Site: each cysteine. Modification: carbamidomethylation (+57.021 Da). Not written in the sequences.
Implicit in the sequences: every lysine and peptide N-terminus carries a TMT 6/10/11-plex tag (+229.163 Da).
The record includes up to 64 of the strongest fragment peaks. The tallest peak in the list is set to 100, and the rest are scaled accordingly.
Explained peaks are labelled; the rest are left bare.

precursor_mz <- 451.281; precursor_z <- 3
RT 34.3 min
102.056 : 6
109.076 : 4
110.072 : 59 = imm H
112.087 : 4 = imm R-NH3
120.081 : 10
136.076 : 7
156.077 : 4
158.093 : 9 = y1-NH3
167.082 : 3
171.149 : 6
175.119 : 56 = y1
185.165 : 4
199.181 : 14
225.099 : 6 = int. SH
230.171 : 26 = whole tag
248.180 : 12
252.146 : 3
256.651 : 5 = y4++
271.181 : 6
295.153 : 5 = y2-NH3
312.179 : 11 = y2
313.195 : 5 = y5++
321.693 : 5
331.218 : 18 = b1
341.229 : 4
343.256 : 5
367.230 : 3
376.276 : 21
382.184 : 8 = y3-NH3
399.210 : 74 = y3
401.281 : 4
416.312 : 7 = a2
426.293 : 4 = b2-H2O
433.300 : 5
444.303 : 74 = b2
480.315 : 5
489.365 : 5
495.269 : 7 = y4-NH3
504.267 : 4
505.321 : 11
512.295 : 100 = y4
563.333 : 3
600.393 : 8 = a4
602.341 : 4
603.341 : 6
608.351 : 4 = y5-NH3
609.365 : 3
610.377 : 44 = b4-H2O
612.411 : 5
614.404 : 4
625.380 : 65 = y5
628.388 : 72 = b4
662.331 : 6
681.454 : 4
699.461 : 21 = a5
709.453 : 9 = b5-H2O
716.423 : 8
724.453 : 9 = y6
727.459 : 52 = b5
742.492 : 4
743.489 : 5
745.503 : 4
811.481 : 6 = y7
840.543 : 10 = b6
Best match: TIPSVIISHR (99%)
Mods: only the fixed ones
Calculated mass: 1350.8186 Da
Matched intensity: 79%
Backbone bonds with an ion: 9 of 9
Order not shown by the fragments: none

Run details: The origin of the sample is Rattus norvegicus. Enzyme used for proteolysis: trypsin. Spectra were recorded on Q Exactive HF using HCD fragmentation.